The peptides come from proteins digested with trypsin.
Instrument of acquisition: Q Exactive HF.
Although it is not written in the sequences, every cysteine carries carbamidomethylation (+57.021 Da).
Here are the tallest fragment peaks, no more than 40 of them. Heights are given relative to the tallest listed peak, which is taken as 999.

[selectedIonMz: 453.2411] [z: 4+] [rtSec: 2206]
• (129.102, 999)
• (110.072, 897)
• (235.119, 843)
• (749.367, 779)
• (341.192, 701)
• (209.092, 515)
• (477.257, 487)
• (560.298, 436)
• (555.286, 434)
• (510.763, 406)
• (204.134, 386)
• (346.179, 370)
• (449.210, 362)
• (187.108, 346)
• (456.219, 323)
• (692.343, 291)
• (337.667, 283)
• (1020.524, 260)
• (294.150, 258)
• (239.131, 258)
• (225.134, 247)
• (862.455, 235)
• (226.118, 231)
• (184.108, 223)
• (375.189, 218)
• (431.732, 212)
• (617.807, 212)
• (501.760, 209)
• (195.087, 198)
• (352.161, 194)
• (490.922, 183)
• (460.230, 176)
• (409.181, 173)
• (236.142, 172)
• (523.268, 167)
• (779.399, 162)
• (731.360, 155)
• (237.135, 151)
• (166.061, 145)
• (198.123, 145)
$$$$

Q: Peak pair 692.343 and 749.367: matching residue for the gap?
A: Peak-to-peak difference 57.024; matches glycine (G), residue mass 57.021.

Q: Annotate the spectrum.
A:
204.134,y2
341.192,y3
456.219,y4
555.286,y5
692.343,y6
749.367,y7
375.189,y7^2
862.455,y8
431.732,y8^2
1020.524,y10
510.763,y10^2
560.298,y11^2
617.807,y12^2
490.922,y14^3
523.268,y15^3
477.257,b4
239.131,b4^2
346.179,b6^2
129.102,y1-H2O
187.108,y2-NH3
731.360,y7-H2O
501.760,y10-H2O^2
225.134,b2-H2O
226.118,b2-NH3
460.230,b4-NH3
337.667,b6-NH3^2
195.087,int GH
235.119,int PH
237.135,int HV
352.161,int HVN[Deamidated]
409.181,int GHVD
449.210,int PHVN[Deamidated]
110.072,immonium H

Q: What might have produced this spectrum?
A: NKPHVN[Deamidated]VGTIGHVDHGK
ID confidence: 98%
Lower-ranked matches: n/a